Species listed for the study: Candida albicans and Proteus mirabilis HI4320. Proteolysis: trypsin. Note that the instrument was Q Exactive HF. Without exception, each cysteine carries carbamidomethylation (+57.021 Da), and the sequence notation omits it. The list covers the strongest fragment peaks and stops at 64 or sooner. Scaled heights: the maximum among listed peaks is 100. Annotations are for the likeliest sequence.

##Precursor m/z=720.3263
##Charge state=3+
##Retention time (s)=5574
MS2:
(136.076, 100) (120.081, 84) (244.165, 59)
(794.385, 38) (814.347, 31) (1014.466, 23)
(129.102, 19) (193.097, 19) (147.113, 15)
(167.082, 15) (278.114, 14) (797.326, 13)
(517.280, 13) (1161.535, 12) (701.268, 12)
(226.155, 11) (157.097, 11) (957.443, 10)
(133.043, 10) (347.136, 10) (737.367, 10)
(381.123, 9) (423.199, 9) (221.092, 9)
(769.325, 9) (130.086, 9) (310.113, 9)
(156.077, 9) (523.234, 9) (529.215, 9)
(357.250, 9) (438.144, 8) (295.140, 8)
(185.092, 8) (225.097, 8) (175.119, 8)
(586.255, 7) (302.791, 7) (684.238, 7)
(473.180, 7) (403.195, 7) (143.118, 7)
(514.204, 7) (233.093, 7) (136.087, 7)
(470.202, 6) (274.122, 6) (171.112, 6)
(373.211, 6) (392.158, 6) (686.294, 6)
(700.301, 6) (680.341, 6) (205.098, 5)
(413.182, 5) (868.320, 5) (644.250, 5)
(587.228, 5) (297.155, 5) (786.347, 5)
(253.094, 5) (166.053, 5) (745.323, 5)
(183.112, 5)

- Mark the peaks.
  147.113 y1, 244.165 y2, 357.250 y3, 517.280 y4, 680.341 y5, 737.367 y6, 794.385 y7, 957.443 y8, 1014.466 y9, 1161.535 y10, 171.112 b2, 423.199 b4, 586.255 b5, 700.301 b6, 814.347 b7, 129.102 y1-H2O, 130.086 y1-NH3, 226.155 y2-H2O, 797.326 b7-NH3, 143.118 a2, 786.347 a7, 157.097 int(PS-CO), 167.082 int(PS-H2O), 185.092 int(PS), 193.097 int(GY-CO), 205.098 int(FG), 221.092 int(GY), 225.097 int(DH-CO), 253.094 int(DH), 274.122 int(CL), 278.114 int(YN), 310.113 int(GDH), 381.123 int(GYC), 392.158 int(YNN), 438.144 int(GGYC), 473.180 int(GDHY), 529.215 int(HYNN), 120.081 imm(F), 133.043 imm(C(cam)), 136.076 imm(Y)

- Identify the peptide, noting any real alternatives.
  {"IGDHYNNPSFGYGGYCLPK": "99%"}